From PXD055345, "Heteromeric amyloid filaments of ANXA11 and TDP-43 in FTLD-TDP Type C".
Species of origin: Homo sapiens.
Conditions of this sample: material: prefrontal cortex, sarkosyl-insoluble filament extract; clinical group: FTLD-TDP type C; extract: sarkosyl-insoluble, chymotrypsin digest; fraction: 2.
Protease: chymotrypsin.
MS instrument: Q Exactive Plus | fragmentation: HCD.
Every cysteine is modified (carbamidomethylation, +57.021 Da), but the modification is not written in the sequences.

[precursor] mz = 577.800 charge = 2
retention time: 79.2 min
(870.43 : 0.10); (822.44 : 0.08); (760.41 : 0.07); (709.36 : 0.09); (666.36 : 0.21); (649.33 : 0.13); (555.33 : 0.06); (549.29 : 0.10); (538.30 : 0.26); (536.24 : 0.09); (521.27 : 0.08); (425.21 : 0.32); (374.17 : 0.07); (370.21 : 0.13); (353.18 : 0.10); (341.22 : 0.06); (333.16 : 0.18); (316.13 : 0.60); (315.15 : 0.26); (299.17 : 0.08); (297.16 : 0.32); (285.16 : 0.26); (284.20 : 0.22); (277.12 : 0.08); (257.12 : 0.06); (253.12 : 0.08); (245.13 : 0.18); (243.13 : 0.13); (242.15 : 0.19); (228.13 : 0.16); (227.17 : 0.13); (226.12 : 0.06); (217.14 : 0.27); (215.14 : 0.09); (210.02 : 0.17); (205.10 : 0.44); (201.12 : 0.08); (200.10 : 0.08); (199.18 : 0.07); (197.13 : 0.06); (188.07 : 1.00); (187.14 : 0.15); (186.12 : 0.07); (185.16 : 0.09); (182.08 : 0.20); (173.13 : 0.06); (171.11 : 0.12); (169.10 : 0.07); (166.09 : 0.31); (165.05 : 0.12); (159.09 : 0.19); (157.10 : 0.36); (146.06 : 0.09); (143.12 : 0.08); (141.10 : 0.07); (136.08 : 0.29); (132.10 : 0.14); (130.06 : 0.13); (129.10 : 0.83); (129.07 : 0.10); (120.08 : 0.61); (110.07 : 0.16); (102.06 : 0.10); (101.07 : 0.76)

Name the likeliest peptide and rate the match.
GVQPAQQLQW
Confidence in the match: very strong

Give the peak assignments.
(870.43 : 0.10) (?); (822.44 : 0.08) (b8); (760.41 : 0.07) (?); (709.36 : 0.09) (b7); (666.36 : 0.21) (int PAQQLQ); (649.33 : 0.13) (?); (555.33 : 0.06) (?); (549.29 : 0.10) (?); (538.30 : 0.26) (int PAQQL); (536.24 : 0.09) (?); (521.27 : 0.08) (?); (425.21 : 0.32) (int QPAQ); (374.17 : 0.07) (?); (370.21 : 0.13) (int QQL); (353.18 : 0.10) (?); (341.22 : 0.06) (?); (333.16 : 0.18) (y2); (316.13 : 0.60) (y2-NH3); (315.15 : 0.26) (y2-H2O); (299.17 : 0.08) (?); (297.16 : 0.32) (int QPA); (285.16 : 0.26) (b3); (284.20 : 0.22) (?); (277.12 : 0.08) (?); (257.12 : 0.06) (?); (253.12 : 0.08) (?); (245.13 : 0.18) (?); (243.13 : 0.13) (?); (242.15 : 0.19) (?); (228.13 : 0.16) (?); (227.17 : 0.13) (?); (226.12 : 0.06) (?); (217.14 : 0.27) (?); (215.14 : 0.09) (?); (210.02 : 0.17) (?); (205.10 : 0.44) (y1); (201.12 : 0.08) (?); (200.10 : 0.08) (?); (199.18 : 0.07) (?); (197.13 : 0.06) (?); (188.07 : 1.00) (?); (187.14 : 0.15) (?); (186.12 : 0.07) (?); (185.16 : 0.09) (?); (182.08 : 0.20) (?); (173.13 : 0.06) (?); (171.11 : 0.12) (?); (169.10 : 0.07) (?); (166.09 : 0.31) (?); (165.05 : 0.12) (?); (159.09 : 0.19) (immonium W); (157.10 : 0.36) (b2); (146.06 : 0.09) (?); (143.12 : 0.08) (?); (141.10 : 0.07) (?); (136.08 : 0.29) (?); (132.10 : 0.14) (?); (130.06 : 0.13) (?); (129.10 : 0.83) (a2); (129.07 : 0.10) (?); (120.08 : 0.61) (?); (110.07 : 0.16) (?); (102.06 : 0.10) (?); (101.07 : 0.76) (immonium Q)

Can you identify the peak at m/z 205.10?
The m/z 205.10 peak is y1, meaning the last residue (W), charge 1+.